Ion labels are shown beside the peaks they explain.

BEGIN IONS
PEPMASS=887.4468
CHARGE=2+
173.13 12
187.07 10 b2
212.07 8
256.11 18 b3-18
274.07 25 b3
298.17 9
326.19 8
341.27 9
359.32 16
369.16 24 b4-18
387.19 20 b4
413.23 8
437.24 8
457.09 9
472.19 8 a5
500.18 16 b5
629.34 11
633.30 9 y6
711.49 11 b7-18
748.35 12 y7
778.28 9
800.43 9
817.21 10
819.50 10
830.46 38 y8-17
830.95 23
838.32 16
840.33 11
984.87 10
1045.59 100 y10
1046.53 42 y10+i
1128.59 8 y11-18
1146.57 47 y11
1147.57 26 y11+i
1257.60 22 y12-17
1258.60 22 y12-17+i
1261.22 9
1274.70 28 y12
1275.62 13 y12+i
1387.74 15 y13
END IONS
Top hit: ADSLLQTPTVDSENGVK
Confidence: 0.99
Modifications: none
Molecular formula: C74H124N20O30
Matched intensity: 71%
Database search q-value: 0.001
Neutral mass: 1772.879 Da
Cleavage: one end was not made by the enzyme
Order not fixed by the main ion series: A1-D2, P8-V10, S12-K17

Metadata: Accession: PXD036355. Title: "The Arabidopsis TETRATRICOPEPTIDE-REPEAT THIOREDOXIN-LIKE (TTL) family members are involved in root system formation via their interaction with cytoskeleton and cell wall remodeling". Taxonomy: Arabidopsis thaliana. Recorded for this sample: material: seedlings (2-week-old); extract: anti-GFP immunoprecipitate. Proteolysis was carried out with trypsin. The mass spectrometer used for acquisition was Orbitrap Fusion. The fragment scans are low resolution (about ±0.5 m/z).